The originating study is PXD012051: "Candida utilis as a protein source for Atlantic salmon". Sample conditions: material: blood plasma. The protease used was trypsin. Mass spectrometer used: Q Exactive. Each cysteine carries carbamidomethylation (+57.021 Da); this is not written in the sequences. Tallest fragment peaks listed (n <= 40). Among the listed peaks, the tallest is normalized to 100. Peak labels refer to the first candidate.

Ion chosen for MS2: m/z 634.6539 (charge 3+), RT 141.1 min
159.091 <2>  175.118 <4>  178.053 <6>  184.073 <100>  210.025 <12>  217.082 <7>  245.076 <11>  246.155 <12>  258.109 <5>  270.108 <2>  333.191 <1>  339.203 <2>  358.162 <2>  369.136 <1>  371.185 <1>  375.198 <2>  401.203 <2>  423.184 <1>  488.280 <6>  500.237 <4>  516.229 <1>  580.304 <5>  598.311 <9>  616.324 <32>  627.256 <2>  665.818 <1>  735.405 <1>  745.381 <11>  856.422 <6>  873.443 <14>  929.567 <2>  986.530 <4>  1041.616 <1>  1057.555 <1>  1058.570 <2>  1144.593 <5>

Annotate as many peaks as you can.
y1 +R 175.118; y2 +A 246.155; y3 +E 375.198; y4 +L 488.280; y6 +EQ 745.381; y7 +Q 873.443; y8 +L 986.530; y9 +A 1057.555; y10 +S 1144.593; b2 +N[+0.9840]E 245.076; b3 +I 358.162; b5 +AS 516.229; y7-NH3 856.422; b6-H2O 627.256; a2 217.082; EIAS internal 401.203; EQLE internal 500.237

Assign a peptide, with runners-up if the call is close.
N[+0.9840]EIASEISALQEQLEAR
Estimated probability: 0.98
Could also be: none

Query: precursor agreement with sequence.
Theoretical m/z = 634.6532, thus error = +1.1 ppm.

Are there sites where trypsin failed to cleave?
There are none.